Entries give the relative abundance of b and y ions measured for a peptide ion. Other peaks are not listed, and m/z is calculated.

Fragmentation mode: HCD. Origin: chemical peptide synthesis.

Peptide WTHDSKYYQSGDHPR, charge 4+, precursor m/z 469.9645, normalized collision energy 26
137.082[1%] y3+++
175.119[4%] y1
205.119[14%] y3++
272.172[43%] y2
288.134[8%] b2
291.143[3%] y5++
334.659[11%] y6++
374.837[8%] y9+++
378.177[2%] b6++
398.688[19%] y7++
409.231[20%] y3
417.535[4%] y10+++
425.193[4%] b3
446.546[63%] y11+++
459.709[3%] b7++
480.220[30%] y8++
484.888[10%] y12+++
530.575[100%] y13+++
535.895[3%] b13+++
540.220[20%] b4
561.752[34%] y9++
564.257[77%] y14+++
581.279[15%] y5
605.270[2%] b9++
627.252[3%] b5
668.311[35%] y6
669.315[14%] y11++
677.297[1%] b11++
726.829[22%] y12++
734.810[7%] b12++
755.347[3%] b6
796.370[9%] y7
959.433[2%] y8
1122.496[1%] y9

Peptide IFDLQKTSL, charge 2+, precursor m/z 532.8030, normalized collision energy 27
132.102[7%] y1
219.134[10%] y2
261.160[33%] b2
320.182[2%] y3
376.187[26%] b3
448.277[15%] y4
467.256[3%] b8++
476.261[9%] y8++
489.271[3%] b4
576.335[17%] y5
617.329[3%] b5
689.419[18%] y6
745.424[2%] b6
804.446[100%] y7
846.472[7%] b7
933.504[9%] b8
951.515[38%] y8

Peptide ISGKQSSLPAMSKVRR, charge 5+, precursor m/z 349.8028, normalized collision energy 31
175.119[25%] y1
201.123[3%] b2
279.695[3%] y4++
315.520[17%] y8+++
323.211[21%] y5++
331.220[2%] y2
388.732[37%] y6++
424.250[55%] y7++
430.288[3%] y3
472.777[100%] y8++
514.298[1%] b5
529.319[3%] y9++
558.383[1%] y4
645.415[5%] y5
688.362[4%] b7
776.456[2%] y6
847.493[1%] y7

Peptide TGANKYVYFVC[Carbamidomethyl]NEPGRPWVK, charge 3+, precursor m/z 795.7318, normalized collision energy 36
147.113[37%] y1
159.076[29%] b2
230.114[15%] b3
246.181[9%] y2
344.156[9%] b4
420.248[14%] y7++
472.251[8%] b5
529.313[18%] y4
635.315[26%] b6
671.340[7%] y11++
734.383[32%] b7
839.489[100%] y7
897.446[29%] b8
968.531[11%] y8
1044.515[20%] b9
1082.574[26%] y9
1242.605[34%] y10
1341.673[14%] y11

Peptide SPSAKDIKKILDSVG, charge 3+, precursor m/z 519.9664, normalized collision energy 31
175.108[9%] y2
185.092[5%] b2
262.140[1%] y3
272.124[1%] b3
343.161[3%] b4
471.256[2%] b5
486.808[17%] y9++
534.824[4%] b10++
586.283[24%] b6
591.366[9%] b11++
608.369[2%] y11++
643.888[3%] y12++
648.880[14%] b12++
687.404[6%] y13++
692.396[100%] b13++
699.367[3%] b7
731.430[3%] y7
735.930[2%] y14++
741.930[6%] b14++
827.462[1%] b8
859.525[1%] y8

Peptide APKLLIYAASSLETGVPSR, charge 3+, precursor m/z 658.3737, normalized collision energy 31
169.097[2%] b2
175.119[7%] y1
180.106[3%] y3++
262.151[3%] y2
297.192[4%] b3
308.674[1%] y6++
359.204[81%] y3
373.196[1%] y7++
400.257[3%] b7++
410.276[5%] b4
435.776[15%] b8++
458.272[19%] y4
471.295[8%] b9++
514.811[2%] b10++
515.294[71%] y5
523.360[12%] b5
616.341[91%] y6
636.444[25%] b6
679.390[2%] b13++
745.384[100%] y7
799.508[20%] b7
858.468[27%] y8
870.545[23%] b8
941.582[15%] b9
945.500[19%] y9
1028.614[5%] b10
1032.532[19%] y10
1103.569[9%] y11
1115.646[8%] b11
1174.606[3%] y12
1228.730[2%] b12
1357.773[2%] b13

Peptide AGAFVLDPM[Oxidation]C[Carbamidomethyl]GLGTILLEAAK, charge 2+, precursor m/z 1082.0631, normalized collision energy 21
147.113[2%] y1
200.103[2%] b3
218.150[6%] y2
289.187[17%] y3
347.171[16%] b4
418.230[29%] y4
446.240[51%] b5
531.314[25%] y5
559.324[56%] b6
644.398[16%] y6
674.351[100%] b7
745.391[23%] y14++
757.482[4%] y7
802.905[8%] y15++
858.529[3%] y8
859.447[16%] y16++
908.981[16%] y17++
915.551[16%] y9
918.439[3%] b9
982.515[10%] y18++
1018.034[3%] y19++
1028.635[2%] y10
1078.470[5%] b10
1085.656[8%] y11
1135.491[2%] b11
1245.687[5%] y12
1248.575[9%] b12
1305.597[1%] b13
1392.723[2%] y13
1406.644[2%] b14
1489.775[96%] y14
1519.728[4%] b15
1604.802[51%] y15
1632.812[4%] b16
1717.886[26%] y16
1745.896[5%] b17
1816.955[3%] y17
1874.939[4%] b18
1945.976[2%] b19

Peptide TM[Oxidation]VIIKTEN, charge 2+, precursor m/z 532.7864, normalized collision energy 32
133.061[12%] y1
249.090[100%] b2
262.103[3%] y2
348.159[42%] b3
363.151[8%] y3
461.243[11%] b4
482.263[4%] y8++
491.246[46%] y4
574.327[2%] b5
604.330[47%] y5
717.414[41%] y6
803.470[2%] b7
816.483[47%] y7
932.512[2%] b8
963.518[2%] y8

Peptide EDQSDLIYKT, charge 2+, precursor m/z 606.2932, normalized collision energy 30
120.066[21%] y1
245.077[14%] b2
248.160[100%] y2
373.135[9%] b3
411.224[94%] y3
460.167[3%] b4
484.258[5%] y8++
524.308[36%] y4
575.194[6%] b5
637.392[22%] y5
688.278[11%] b6
752.419[24%] y6
801.362[6%] b7
839.451[51%] y7
964.426[3%] b8
967.509[14%] y8
1082.536[5%] y9

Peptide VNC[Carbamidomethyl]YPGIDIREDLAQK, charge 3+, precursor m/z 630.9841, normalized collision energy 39
147.113[86%] y1
214.119[100%] b2
230.150[11%] y4++
275.171[21%] y2
346.208[29%] y3
374.149[48%] b3
459.293[27%] y4
486.777[44%] y8++
544.291[3%] y9++
574.320[6%] y5
600.833[3%] y10++
677.870[99%] y12++
703.362[6%] y6
759.402[16%] y13++
859.463[9%] y7
896.438[89%] y15++
972.547[61%] y8
1087.574[25%] y9
1200.658[5%] y10
1257.680[27%] y11
1354.733[53%] y12
1517.796[3%] y13